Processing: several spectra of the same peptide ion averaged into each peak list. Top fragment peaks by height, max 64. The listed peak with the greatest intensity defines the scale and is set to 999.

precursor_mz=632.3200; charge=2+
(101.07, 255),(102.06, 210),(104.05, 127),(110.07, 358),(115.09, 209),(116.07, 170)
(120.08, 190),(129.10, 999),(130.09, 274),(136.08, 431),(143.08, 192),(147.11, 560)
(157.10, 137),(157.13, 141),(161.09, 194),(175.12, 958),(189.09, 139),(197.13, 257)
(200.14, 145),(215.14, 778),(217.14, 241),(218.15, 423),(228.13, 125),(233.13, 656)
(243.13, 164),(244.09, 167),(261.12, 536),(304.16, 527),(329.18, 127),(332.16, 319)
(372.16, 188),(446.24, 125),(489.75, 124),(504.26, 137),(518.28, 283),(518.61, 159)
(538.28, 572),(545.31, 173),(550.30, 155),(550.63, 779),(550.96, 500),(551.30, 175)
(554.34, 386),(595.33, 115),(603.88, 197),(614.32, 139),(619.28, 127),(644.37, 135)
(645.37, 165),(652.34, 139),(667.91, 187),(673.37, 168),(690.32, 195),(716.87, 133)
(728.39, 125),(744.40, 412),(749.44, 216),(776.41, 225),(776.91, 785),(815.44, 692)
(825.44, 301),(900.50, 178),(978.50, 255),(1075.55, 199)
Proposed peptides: {"STPF(ox)AAQVAAER": 0.99}
Modified residues: oxidation on F4
Monoisotopic mass: 1262.6255 Da
Share of listed intensity explained: 29%
Protein: Small ribosomal subunit protein uS11 (rpsK, P0A7R9)
Location: 58-69
Organism: Escherichia coli
Order not fixed by the main ion series: S1-T2
Ion assignments: 175.12 (y(1)) | 815.44 (y(8)) | 538.28 (y(10)(2+)) | 304.16 (y(2)) | 744.40 (y(7)) | 332.16 (internal PF(ox)A) | 978.50 (y(9)) | 101.07 (Imm-Q) | 102.06 (Imm-E) | 1075.55 (y(10)) | 161.09 (a(2)) | 120.08 (Imm-F) | 545.31 (y(5)) | 673.37 (y(6)) | 189.09 (b(2)) | 446.24 (y(4)) | 489.75 (y(9)(2+))

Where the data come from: The sample comes from Escherichia coli. These are HCD spectra.